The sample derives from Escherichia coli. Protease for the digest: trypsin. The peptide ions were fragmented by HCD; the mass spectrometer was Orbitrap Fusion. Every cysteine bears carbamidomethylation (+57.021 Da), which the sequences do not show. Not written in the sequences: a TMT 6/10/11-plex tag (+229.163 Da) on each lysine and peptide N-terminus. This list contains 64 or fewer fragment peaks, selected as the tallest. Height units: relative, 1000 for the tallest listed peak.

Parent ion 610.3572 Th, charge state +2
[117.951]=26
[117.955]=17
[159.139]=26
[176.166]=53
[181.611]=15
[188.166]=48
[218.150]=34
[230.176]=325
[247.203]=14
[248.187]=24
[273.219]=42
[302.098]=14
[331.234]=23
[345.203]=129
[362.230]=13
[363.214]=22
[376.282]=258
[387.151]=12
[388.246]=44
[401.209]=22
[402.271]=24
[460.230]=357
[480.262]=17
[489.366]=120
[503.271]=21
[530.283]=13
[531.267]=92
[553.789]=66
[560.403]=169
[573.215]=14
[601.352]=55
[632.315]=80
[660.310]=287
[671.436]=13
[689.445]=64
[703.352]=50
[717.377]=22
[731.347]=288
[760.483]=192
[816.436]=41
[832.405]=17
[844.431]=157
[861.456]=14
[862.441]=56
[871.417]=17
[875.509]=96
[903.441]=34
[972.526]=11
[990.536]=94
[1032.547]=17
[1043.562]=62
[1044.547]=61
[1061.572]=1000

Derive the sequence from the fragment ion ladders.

The precursor is at m/z 610.3572, its charge is 2+, and its neutral mass is 1218.700 Da.

With water plus a proton (19.018) as the starting point, the y ladder from the C-terminus reads:
y1 376.282: +357.264 = K(+229.16)
y2 489.366: +113.084 = L/I
y3 560.403: +71.037 = A
y4 689.445: +129.042 = E
y5 760.483: +71.038 = A
y6 875.509: +115.026 = D
Last y ion to whole peptide (MH+): 344.20 = D with the terminal +229.16

b ions, from the N-terminus, starting at a proton (1.007):
b1 345.203: +344.196 = D with the terminal +229.16
b2 460.230: +115.027 = D
b3 531.267: +71.037 = A
b4 660.310: +129.043 = E
b5 731.347: +71.037 = A
b6 844.431: +113.084 = L/I
From the last b ion to the whole peptide (MH+ - H2O): 357.27 = K(+229.16)

Answer: the peptide is DDAEALK, with calculated mass 1218.686 Da. The mass differences alone cannot distinguish L from I.

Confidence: very high
Explained peaks:
- b1, 345.20
- y1, 376.28
- b2, 460.23
- y2, 489.37
- a3, 503.27
- b3, 531.27
- y3, 560.40
- precursor-H2O^2+, 601.35
- a4, 632.32
- b4, 660.31
- y4-H2O, 671.44
- y4, 689.45
- a5, 703.35
- b5, 731.35
- y5, 760.48
- a6, 816.44
- b6, 844.43
- y6, 875.51